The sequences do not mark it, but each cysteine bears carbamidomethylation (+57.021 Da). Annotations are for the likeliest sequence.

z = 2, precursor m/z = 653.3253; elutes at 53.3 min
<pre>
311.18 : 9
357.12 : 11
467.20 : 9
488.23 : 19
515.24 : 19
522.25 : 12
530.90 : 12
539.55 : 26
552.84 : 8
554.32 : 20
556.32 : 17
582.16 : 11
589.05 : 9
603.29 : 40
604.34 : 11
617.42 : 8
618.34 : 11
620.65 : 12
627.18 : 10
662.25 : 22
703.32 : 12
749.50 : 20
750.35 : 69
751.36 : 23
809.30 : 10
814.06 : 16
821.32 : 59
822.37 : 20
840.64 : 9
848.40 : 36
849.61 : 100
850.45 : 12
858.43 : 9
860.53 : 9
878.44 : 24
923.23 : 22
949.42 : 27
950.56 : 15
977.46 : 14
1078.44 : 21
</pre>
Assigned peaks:
ion	m/z
y4	488.23
y5	603.29
y6	750.35
y7	821.32
y8	949.42
y9	1078.44
b4	357.12
b6	556.32
b7	703.32
b5-H2O	467.20
y5+i	604.34
y6+i	751.36
y7+i	822.37
y8+i	950.56
Proposed peptides:
* AGVEQAFDELAR 0.99
Modifications: none
Calculated mass: 1304.6361 Da
Backbone bonds with an ion: 6 of 11
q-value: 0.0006
Measured neutral mass: 1304.636 Da

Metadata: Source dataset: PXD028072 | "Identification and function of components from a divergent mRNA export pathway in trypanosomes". Source organism: Trypanosoma cruzi Dm28c. Sample conditions: strain: Dm28c; genotype: wild type. The proteins were cleaved with trypsin. Instrument = LTQ Orbitrap XL ETD. Fragment masses are of low resolution, good to about 0.5 m/z.